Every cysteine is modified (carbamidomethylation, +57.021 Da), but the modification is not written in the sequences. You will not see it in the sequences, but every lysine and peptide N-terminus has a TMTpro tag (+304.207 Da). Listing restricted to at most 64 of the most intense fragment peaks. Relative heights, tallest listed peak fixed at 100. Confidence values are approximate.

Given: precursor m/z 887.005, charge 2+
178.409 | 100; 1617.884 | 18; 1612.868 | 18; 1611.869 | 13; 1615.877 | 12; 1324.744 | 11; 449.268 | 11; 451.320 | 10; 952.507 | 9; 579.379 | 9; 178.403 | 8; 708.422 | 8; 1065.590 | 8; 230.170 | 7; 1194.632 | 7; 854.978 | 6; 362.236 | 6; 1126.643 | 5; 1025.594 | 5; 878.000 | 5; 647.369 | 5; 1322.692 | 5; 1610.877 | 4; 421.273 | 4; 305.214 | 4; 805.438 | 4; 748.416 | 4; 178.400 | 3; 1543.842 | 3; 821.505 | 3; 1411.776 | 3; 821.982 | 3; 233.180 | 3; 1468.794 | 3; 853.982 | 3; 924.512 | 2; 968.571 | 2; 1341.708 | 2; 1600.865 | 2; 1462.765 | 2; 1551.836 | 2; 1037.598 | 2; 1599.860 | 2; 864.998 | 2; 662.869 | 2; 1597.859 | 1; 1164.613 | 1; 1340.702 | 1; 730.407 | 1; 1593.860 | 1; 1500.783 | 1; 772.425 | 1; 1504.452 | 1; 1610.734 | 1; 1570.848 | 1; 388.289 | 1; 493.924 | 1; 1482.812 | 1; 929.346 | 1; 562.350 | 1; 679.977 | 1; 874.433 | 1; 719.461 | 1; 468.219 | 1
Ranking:
- GSPTTGFIEQK (confidence 0.99)
Modified residues: only the fixed ones; Molecular formula: C67[13C]14H131N15[15N]4O24; Calculated monoisotopic mass: 1771.9965 Da; Explained intensity: 36%; Protein: Protein FAM83H (FAM83H, Q6ZRV2); Residues: 891-901; Protein's organism: Homo sapiens; Precursor neutral mass: 1771.995 Da; Order not fixed by the main ion series: P3-T4
Assigned peaks:
178.409 | 100 "?"; 1617.884 | 18 "?"; 1612.868 | 18 "?"; 1611.869 | 13 "?"; 1615.877 | 12 "?"; 1324.744 | 11 "y9"; 449.268 | 11 "b2"; 451.320 | 10 "y1"; 952.507 | 9 "b7"; 579.379 | 9 "y2"; 178.403 | 8 "?"; 708.422 | 8 "y3"; 1065.590 | 8 "b8"; 230.170 | 7 "?"; 1194.632 | 7 "b9"; 854.978 | 6 "?"; 362.236 | 6 "b1"; 1126.643 | 5 "y7"; 1025.594 | 5 "y6"; 878.000 | 5 "parent-H2O++"; 647.369 | 5 "b4"; 1322.692 | 5 "b10"; 1610.877 | 4 "?"; 421.273 | 4 "a2"; 305.214 | 4 "intact tag"; 805.438 | 4 "b6"; 748.416 | 4 "b5"; 178.400 | 3 "?"; 1543.842 | 3 "?"; 821.505 | 3 "y4"; 1411.776 | 3 "y10"; 821.982 | 3 "?"; 233.180 | 3 "?"; 1468.794 | 3 "?"; 853.982 | 3 "?"; 924.512 | 2 "a7"; 968.571 | 2 "y5"; 1341.708 | 2 "?"; 1600.865 | 2 "?"; 1462.765 | 2 "?"; 1551.836 | 2 "?"; 1037.598 | 2 "a8"; 1599.860 | 2 "?"; 864.998 | 2 "?"; 662.869 | 2 "y9++"; 1597.859 | 1 "?"; 1164.613 | 1 "?"; 1340.702 | 1 "?"; 730.407 | 1 "b5-H2O"; 1593.860 | 1 "?"; 1500.783 | 1 "?"; 772.425 | 1 "?"; 1504.452 | 1 "?"; 1610.734 | 1 "?"; 1570.848 | 1 "?"; 388.289 | 1 "?"; 493.924 | 1 "?"; 1482.812 | 1 "?"; 929.346 | 1 "?"; 562.350 | 1 "y2-NH3"; 679.977 | 1 "?"; 874.433 | 1 "?"; 719.461 | 1 "?"; 468.219 | 1 "?"

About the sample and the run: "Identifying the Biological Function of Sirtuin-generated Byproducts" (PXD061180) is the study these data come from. Taxonomy: Homo sapiens. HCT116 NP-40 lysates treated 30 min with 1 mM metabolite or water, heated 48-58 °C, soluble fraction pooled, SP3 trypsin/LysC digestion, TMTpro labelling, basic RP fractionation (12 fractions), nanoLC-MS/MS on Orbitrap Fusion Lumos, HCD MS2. Sample conditions: strain: HCT116; material: cell lysate; extract: soluble fraction after 48-58 °C heat gradient; multiplexed treatments: water control, O-acetyl-ADP-ribose, ADP-ribose, nicotinamide, NAD, AMP (1 mM each). Enzyme: trypsin. Fragmentation by HCD; spectra measured on Orbitrap Fusion Lumos.